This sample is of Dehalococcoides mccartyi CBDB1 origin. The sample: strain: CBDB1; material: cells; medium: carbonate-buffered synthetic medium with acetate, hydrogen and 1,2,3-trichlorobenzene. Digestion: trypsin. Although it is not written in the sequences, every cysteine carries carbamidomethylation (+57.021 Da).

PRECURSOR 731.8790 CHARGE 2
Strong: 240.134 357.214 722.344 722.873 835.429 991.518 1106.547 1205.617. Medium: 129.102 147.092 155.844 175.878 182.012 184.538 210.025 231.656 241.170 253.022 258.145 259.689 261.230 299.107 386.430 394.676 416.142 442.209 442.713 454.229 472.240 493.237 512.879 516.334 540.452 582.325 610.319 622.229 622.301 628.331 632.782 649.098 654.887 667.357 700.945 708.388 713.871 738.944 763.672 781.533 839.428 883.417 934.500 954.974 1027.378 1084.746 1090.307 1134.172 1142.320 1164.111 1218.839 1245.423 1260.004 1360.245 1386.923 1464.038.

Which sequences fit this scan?
EKVDGVITQSGSSR (confidence 99%)

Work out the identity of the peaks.
ion	m/z
b_2-H2O	240.134
b_2	258.145
b_3	357.214
b_4-H2O	454.229
b_4	472.240
y_5	493.237
b_6-H2O	610.319
b_6	628.331
y_13 2+	667.357
y_7	722.344
precursor-H2O 2+	722.873
y_8	835.429
y_9	934.500
y_10	991.518
y_11	1106.547
y_12	1205.617

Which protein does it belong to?
Iron hydrogenase (DA01_03260, A0A0V8M3T7), residues 7 to 20 (not unique: other genes encoding it, 2).